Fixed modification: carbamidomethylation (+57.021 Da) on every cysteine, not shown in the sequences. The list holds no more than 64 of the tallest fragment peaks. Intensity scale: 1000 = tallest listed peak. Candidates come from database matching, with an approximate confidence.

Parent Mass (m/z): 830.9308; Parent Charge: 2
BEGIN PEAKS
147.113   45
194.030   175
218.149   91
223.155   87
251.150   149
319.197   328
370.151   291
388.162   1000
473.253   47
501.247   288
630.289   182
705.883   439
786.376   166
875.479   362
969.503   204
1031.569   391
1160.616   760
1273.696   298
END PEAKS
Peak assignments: 388.162: b3+; 1160.616: y12+; 705.883: y14++; 1031.569: y11+; 875.479: y9+; 319.197: y3+; 1273.696: y13+; 370.151: b3-H2O+; 501.247: b4+; 630.289: b5+; 786.376: b7+; 251.150: internal HI; 218.149: y2+; 223.155: internal HI-CO; 473.253: a4+; 147.113: y1+
Peptide: YSHIEGVGSVEAITAK
How sure: 99%
Chemical formula: C73H117N19O25
Precursor error: +0.1 ppm
Cleavages seen: 8 of 15
Protein: Adenylate kinase (adk, P0A136)
Residues: 195-210
Organism: Pseudomonas putida
Observed mass: 1659.847 Da
Residues the ladder does not order: Y1-S2, G6-V7, G8-I13

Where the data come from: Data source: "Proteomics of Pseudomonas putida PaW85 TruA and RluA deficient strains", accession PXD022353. The sample comes from Pseudomonas putida KT2440. The sample: strain: PaW85 (KT2440 isogenic); material: whole cells; genotype: truA deletion; medium: M9 glucose + casamino acids; time: mid-log phase. Protease: trypsin. Acquired on LTQ Orbitrap XL.